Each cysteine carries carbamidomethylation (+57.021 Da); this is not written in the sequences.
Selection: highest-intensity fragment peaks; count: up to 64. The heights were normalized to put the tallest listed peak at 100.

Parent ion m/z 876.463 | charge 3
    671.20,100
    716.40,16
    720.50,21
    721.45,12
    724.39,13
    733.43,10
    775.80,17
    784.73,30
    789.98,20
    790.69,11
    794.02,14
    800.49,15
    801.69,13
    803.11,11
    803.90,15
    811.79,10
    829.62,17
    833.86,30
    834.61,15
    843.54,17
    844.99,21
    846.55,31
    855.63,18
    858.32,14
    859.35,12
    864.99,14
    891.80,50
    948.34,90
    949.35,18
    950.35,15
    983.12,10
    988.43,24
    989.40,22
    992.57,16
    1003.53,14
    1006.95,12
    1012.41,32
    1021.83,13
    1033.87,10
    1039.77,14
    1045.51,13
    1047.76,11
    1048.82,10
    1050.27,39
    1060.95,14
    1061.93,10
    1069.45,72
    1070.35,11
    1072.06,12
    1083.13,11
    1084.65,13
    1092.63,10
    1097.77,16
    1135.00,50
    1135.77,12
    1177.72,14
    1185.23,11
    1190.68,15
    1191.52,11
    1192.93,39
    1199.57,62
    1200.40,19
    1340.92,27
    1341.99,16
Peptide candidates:
  TEEMNQIDVQVPEVGDVVKGIVTK - 99%
Mods: none | Formula: C113H191N29O40S | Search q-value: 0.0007 | Source protein: Small ribosomal subunit protein bS1 homolog (ypfD, P38494) | Location: 2-25 | Order not fixed by the main ion series: T1-E2, D8-V9, P12-D16, V17-G20, I21-K24
Assigned peaks:
671.20  y13^2
716.40  b6-17
720.50  y14^2
733.43  b6
784.73  y15^2
843.54  y8
846.55  b7
891.80  y17^2
948.34  y18^2
1012.41  y19^2
1069.45  y20^2
1084.65  b20^2
1097.77  y11-17
1135.00  y21^2
1199.57  y22^2
1340.92  y13
1341.99  y13 13C

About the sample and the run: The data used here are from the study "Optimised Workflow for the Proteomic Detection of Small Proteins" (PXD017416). The sample analysed here came from Bacillus subtilis subsp. subtilis str. 168. Sample details: strain: 168 trp+; material: cells (intracellular proteins); extract: Arg-C digest; method: LTQ Orbitrap Elite, CID. Peptides were fragmented with CID. Low-resolution MS/MS; allow 0.5 m/z on fragment masses.